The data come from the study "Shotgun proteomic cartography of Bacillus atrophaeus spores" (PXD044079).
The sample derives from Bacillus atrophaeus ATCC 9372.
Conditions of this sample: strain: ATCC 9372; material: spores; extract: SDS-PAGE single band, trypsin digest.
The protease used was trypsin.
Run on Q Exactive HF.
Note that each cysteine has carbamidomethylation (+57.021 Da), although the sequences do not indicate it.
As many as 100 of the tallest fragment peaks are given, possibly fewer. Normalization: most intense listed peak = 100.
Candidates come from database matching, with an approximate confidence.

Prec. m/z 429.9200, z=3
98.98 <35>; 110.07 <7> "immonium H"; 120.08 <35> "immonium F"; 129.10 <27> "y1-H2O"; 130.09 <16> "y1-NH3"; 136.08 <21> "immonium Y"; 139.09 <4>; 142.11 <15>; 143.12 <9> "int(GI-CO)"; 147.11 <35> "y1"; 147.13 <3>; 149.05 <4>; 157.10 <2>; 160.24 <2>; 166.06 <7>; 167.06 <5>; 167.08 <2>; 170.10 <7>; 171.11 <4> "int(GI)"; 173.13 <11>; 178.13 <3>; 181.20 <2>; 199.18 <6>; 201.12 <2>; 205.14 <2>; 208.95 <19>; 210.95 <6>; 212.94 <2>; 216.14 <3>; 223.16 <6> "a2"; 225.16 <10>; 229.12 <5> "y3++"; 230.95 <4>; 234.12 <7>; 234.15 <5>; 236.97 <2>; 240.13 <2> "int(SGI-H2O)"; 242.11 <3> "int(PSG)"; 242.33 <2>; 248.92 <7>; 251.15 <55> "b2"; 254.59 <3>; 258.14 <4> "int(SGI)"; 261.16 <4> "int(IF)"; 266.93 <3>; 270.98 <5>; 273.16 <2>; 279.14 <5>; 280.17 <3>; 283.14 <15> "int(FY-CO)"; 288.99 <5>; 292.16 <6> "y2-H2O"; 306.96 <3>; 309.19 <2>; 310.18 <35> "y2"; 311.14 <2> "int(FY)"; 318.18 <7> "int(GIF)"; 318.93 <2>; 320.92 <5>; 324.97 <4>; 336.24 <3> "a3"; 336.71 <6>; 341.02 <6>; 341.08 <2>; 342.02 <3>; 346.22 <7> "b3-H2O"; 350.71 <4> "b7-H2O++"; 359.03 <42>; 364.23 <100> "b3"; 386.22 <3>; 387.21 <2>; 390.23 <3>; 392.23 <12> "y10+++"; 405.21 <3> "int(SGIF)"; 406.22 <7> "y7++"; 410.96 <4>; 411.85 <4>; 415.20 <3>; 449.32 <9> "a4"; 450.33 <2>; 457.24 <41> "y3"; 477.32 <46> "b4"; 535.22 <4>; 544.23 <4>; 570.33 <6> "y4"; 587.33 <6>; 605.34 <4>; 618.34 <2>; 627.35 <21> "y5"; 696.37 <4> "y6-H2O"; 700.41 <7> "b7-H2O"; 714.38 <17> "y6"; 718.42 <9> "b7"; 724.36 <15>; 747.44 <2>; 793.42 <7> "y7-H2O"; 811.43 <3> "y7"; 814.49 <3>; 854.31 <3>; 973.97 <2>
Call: LHLIPSGIFYK (confident)
Mods: none; Elemental formula: C64H98N14O14; Theoretical neutral mass: 1286.7387 Da; Matched intensity: 63%; Bond coverage: 10 of 10; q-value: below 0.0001; Source protein: Adenylosuccinate synthetase (purA, A0ABM5M3I2); Location: 52-62; Protein's organism: Bacillus atrophaeus; Neutral mass: 1286.738 Da; Order taken from the database: none